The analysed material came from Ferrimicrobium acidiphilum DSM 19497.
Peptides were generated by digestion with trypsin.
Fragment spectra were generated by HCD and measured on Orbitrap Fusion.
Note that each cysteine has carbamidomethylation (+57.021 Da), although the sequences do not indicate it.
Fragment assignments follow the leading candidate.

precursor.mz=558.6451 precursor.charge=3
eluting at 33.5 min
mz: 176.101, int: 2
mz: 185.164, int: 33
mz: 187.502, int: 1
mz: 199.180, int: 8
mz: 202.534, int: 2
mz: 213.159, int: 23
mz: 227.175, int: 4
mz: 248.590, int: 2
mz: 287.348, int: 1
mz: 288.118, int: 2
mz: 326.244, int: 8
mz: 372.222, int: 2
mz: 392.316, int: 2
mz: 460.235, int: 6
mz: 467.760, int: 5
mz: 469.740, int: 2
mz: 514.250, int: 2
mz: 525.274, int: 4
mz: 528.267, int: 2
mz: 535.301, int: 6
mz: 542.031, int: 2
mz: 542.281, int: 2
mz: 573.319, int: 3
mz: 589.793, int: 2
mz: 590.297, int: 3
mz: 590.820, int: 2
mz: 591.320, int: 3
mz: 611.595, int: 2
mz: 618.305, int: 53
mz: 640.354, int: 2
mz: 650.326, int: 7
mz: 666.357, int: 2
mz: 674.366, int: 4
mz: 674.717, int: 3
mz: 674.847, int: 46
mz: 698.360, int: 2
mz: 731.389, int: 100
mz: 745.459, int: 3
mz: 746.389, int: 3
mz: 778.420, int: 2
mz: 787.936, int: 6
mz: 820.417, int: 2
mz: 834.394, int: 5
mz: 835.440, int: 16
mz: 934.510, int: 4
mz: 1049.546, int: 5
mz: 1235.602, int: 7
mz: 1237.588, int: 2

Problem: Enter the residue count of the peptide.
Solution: 16 residues long.

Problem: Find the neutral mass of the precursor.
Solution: M = (m/z − 1.00728) × 3 = 1672.913 Da.

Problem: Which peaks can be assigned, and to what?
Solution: 535.301 -> y5, 650.326 -> y6 +D, 778.420 -> y7 +K, 835.440 -> y8 +G, 934.510 -> y9 +V, 467.760 -> y9^2+, 1049.546 -> y10 +D, 525.274 -> y10^2+, 589.793 -> y11^2+ +E, 1235.602 -> y12 +G, 618.305 -> y12^2+, 674.847 -> y13^2+ +L, 731.389 -> y14^2+ +I, 787.936 -> y15^2+ +I, 213.159 -> b2 +VI, 326.244 -> b3 +I, 185.164 -> a2, 199.180 -> internal-II-CO, 227.175 -> internal-II, 590.297 -> y11^2+ iso1

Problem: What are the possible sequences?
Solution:
#1 VIILGEDVGKDGGVFR (prob. 99%)

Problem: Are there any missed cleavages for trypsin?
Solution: No cut occurred after K10, so the count is 1.

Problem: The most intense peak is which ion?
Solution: Assignment for m/z 731.389: y14^2+, i.e. the last 14 residues (ILGEDVGKDGGVFR), charge 2+.